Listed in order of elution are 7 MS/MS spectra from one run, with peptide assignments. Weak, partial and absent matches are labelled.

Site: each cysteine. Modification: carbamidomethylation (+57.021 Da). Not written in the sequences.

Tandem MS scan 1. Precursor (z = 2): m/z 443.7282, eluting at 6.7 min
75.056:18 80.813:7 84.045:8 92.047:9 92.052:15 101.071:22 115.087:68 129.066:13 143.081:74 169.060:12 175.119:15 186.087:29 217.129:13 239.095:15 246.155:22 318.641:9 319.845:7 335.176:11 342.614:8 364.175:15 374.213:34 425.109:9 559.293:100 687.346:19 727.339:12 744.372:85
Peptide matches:
1. AAGQNAQAR (prob. 0.90)
Molecular formula: C34H59N15O13; Error: +0.2 ppm; Intensity explained: 78%; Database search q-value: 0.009
Explained peaks:
| m/z | ion |
|---|---|
| 84.045 | immonium Q-NH3 |
| 101.071 | immonium Q |
| 115.087 | a2+ |
| 129.066 | AG internal |
| 143.081 | b2+ |
| 175.119 | y1+ |
| 186.087 | GQ internal |
| 246.155 | y2+ |
| 364.175 | y7-NH3++ |
| 374.213 | y3+ |
| 559.293 | y5+ |
| 687.346 | y6+ |
| 744.372 | y7+ |

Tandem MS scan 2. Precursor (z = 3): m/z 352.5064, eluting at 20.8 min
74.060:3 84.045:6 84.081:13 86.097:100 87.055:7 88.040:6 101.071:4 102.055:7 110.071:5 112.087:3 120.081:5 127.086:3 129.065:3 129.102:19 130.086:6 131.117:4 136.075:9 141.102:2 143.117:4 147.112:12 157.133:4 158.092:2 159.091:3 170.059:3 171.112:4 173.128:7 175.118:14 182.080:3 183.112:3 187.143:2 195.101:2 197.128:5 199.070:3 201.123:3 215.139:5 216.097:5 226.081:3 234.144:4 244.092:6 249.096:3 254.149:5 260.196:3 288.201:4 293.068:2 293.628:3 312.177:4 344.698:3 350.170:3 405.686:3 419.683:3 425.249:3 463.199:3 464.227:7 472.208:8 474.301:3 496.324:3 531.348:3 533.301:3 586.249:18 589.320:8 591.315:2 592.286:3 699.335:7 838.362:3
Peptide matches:
1. LNEINCHR (prob. 0.85)
Molecular formula: C42H70N16O14S; Error: -0.4 ppm; Intensity explained: 50%; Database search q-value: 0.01
Explained peaks:
| m/z | ion |
|---|---|
| 84.045 | immonium E-H2O |
| 86.097 | immonium L/I |
| 87.055 | immonium N |
| 102.055 | immonium E |
| 110.071 | immonium H |
| 112.087 | immonium R-NH3 |
| 158.092 | y1-NH3+ |
| 175.118 | y1+ |
| 216.097 | NE-CO internal |
| 226.081 | NE-H2O internal |
| 244.092 | NE internal |
| 293.628 | y4++ |
| 312.177 | y2+ |
| 350.170 | y5++ |
| 405.686 | y6-H2O++ |
| 463.199 | y7-NH3++ |
| 472.208 | y3+ |
| 586.249 | y4+ |
| 699.335 | y5+ |

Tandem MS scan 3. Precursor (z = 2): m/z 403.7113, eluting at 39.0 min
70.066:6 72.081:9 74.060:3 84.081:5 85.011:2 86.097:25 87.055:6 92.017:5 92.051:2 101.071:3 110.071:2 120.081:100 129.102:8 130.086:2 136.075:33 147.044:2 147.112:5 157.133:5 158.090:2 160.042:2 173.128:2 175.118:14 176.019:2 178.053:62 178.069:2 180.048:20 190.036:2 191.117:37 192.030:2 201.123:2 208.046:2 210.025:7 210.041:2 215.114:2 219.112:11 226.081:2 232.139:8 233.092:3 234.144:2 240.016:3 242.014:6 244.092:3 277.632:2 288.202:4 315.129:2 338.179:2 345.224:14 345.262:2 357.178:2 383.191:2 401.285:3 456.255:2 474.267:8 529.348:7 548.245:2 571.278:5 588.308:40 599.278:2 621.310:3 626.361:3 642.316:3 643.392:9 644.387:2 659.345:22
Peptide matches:
1. FANELGR (prob. 0.95)
Molecular formula: C35H55N11O11; Error: -0.3 ppm; Intensity explained: 55%; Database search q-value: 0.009
Explained peaks:
| m/z | ion |
|---|---|
| 86.097 | immonium L/I |
| 87.055 | immonium N |
| 120.081 | immonium F |
| 158.090 | y1-NH3+ |
| 175.118 | y1+ |
| 191.117 | a2+ |
| 215.114 | y2-NH3+ |
| 219.112 | b2+ |
| 226.081 | NE-H2O internal |
| 232.139 | y2+ |
| 244.092 | NE internal |
| 315.129 | ANE internal |
| 345.224 | y3+ |
| 357.178 | NEL internal |
| 456.255 | y4-H2O+ |
| 474.267 | y4+ |
| 571.278 | y5-NH3+ |
| 588.308 | y5+ |
| 642.316 | y6-NH3+ |
| 659.345 | y6+ |

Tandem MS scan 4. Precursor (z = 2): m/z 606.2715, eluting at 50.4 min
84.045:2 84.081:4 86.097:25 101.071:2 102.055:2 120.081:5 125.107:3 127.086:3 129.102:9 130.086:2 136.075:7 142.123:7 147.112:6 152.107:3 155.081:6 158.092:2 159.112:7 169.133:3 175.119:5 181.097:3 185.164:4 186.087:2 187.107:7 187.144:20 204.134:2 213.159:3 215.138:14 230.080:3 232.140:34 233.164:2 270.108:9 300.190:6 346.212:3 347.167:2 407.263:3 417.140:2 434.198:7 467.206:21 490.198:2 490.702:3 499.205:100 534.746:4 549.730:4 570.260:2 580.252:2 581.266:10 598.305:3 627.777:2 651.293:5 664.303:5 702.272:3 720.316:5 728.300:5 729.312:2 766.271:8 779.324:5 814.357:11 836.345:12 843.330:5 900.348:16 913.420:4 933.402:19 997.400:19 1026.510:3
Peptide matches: none found

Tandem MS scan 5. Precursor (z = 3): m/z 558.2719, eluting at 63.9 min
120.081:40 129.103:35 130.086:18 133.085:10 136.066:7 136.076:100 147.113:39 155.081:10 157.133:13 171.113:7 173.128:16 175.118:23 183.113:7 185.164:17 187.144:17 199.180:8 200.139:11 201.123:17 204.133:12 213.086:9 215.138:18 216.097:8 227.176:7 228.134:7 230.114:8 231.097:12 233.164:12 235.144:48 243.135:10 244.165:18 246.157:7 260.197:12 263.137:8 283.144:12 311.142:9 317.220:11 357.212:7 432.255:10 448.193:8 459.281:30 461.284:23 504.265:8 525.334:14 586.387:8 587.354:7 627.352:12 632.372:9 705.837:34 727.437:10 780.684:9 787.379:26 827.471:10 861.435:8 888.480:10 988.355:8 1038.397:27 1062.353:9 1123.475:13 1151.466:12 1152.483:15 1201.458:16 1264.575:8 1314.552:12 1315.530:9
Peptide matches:
1. VYYDRDCDVNLIK (prob. 0.98)
Molecular formula: C73H113N19O24S; Error: +0.7 ppm; Intensity explained: 37%; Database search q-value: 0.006
Explained peaks:
| m/z | ion |
|---|---|
| 129.103 | y1-H2O+ |
| 130.086 | y1-NH3+ |
| 136.076 | immonium Y |
| 147.113 | y1+ |
| 187.144 | y3++ |
| 235.144 | a2+ |
| 244.165 | y4++ |
| 260.197 | y2+ |
| 263.137 | b2+ |
| 586.387 | y5+ |
| 705.837 | y11++ |
| 787.379 | y12++ |
| 861.435 | y7+ |

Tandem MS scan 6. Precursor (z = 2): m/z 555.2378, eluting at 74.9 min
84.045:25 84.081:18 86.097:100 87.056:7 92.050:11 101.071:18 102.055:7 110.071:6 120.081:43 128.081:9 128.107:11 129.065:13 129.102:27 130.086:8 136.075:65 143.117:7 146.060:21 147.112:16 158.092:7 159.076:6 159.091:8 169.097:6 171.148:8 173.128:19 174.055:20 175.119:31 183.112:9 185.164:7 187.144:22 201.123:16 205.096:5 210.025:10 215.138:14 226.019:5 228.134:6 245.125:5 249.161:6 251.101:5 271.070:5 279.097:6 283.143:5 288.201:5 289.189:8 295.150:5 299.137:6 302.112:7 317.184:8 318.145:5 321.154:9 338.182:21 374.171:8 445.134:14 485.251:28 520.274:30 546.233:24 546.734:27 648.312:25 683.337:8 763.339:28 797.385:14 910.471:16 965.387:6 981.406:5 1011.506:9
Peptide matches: unknown

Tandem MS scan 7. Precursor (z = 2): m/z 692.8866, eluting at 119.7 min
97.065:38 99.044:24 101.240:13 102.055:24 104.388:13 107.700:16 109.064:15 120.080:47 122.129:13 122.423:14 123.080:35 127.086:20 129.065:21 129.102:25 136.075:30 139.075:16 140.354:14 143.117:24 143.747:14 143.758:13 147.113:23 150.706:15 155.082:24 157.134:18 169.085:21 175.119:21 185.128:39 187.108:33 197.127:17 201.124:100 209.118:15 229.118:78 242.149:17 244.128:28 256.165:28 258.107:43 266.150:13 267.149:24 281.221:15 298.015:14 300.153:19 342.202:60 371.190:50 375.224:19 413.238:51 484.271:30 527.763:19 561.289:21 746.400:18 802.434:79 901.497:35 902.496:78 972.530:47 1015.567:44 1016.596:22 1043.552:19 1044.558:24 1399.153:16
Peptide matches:
1. DILAAVGALADVEK (prob. 0.95)
Molecular formula: C61H105N15O21; Error: -1.7 ppm; Intensity explained: 42%; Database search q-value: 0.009
Explained peaks:
| m/z | ion |
|---|---|
| 102.055 | immonium E |
| 129.102 | y1-H2O+ |
| 147.113 | y1+ |
| 201.124 | a2+ |
| 229.118 | b2+ |
| 242.149 | AAV internal |
| 256.165 | LAA internal |
| 300.153 | LAD internal |
| 342.202 | b3+ |
| 371.190 | ALAD internal |
| 375.224 | y3+ |
| 413.238 | b4+ |
| 484.271 | b5+ |
| 561.289 | y5+ |
| 802.434 | y8+ |
| 901.497 | y9+ |
| 972.530 | y10+ |

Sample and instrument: Conditions of this sample: organism: bacterioplankton community (unclassified bacteria); material: seawater, 0.2-3 µm filter fraction (free-living bacteria); setting: coastal North Sea, 1 m depth, spring phytoplankton bloom; time: sampling day 7; time of day: 9 pm (late); fraction: gel slice 19. Peptides were produced with trypsin as the protease. Spectra were acquired by HCD fragmentation; the instrument was Q Exactive.